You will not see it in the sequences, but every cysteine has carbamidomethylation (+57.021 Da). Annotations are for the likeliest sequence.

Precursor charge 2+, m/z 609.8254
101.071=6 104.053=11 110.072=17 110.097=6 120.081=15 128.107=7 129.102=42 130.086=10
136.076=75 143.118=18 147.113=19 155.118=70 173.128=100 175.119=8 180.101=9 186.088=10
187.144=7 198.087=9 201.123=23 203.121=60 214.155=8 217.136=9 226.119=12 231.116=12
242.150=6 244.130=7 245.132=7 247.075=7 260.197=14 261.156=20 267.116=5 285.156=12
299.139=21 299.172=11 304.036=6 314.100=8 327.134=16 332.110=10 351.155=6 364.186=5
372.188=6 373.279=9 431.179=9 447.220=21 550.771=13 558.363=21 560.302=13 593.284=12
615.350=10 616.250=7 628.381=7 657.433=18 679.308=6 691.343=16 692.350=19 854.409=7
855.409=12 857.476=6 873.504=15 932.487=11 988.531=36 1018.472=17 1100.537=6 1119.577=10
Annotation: [(147.113, "y1 +K"), (260.197, "y2 +L"), (373.279, "y3 +I"), (558.363, "y5 +GQ"), (657.433, "y6 +V"), (873.504, "y8 +SE"), (988.531, "y9 +D"), (1119.577, "y10 +M"), (231.116, "b2 +VM"), (129.102, "y1-H2O"), (130.086, "y1-NH3"), (203.121, "a2"), (285.156, "int VGQ"), (299.172, "int GQI"), (314.100, "int DSE-H2O"), (332.110, "int DSE"), (431.179, "int DSEV"), (101.071, "imm(Q)"), (104.053, "imm(M)")]
Best hit: VMDSEVGQILK (prob. 99%)
Modifications: none
Elemental formula: C52H91N13O18S
Calculated monoisotopic mass: 1217.6326 Da
Bonds covered: 8 of 10
Probable co-eluting peptide: SIYYMLGENK [z=2] - b2 201.123, y2 261.156, b3 364.186, y4 447.220, y5 560.302, y6 691.343, y7 854.409

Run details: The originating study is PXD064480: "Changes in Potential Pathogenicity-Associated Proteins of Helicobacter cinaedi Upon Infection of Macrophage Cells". In terms of species, the sample is from Helicobacter cinaedi CCUG 18818 = ATCC BAA-847. Sample details: strain: ATCC BAA-847. The protein sample was treated with trypsin for digestion. The data come from Q Exactive HF.